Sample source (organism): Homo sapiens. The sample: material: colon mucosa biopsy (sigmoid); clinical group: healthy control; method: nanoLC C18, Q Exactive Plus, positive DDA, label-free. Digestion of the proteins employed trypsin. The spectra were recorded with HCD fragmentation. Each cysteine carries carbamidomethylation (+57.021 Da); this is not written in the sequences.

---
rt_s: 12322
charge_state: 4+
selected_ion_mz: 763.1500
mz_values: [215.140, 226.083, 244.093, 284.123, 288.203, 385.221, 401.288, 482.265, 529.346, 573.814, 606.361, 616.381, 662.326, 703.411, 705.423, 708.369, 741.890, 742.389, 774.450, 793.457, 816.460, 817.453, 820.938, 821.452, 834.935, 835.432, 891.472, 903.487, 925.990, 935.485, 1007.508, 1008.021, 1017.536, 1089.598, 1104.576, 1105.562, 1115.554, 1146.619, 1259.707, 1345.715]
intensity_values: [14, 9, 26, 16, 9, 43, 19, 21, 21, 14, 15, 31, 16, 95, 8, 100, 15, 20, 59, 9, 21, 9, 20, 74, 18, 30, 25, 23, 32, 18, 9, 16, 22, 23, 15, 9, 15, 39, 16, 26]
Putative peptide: RVEPPELPADLQHWISYNEASSQLLR at M+1
Probability: 90%
Also possible: none
PTMs: none | Formula: C136H210N38O42 | Monoisotopic mass: 3047.5465 Da | Explained intensity: 76% | Bond coverage: 16 of 25 | Taxon: Homo sapiens
Fragment annotation:
226.08,internal NE-H2O
244.09,internal NE
284.12,internal PAD
288.20,y2
385.22,b3
401.29,y3
529.35,y4
616.38,y5
662.33,internal PADLQH
703.41,y6
708.37,b6
741.89,b13++
742.39,b13++ 13C
774.45,y7
793.46,a7
821.45,b7
834.94,b14++
835.43,b14++ 13C
891.47,b15++
903.49,y8
925.99,b16-H2O++
1007.51,b17-H2O++
1017.54,y9
1104.58,b10
1105.56,y19-H2O++
1345.72,b12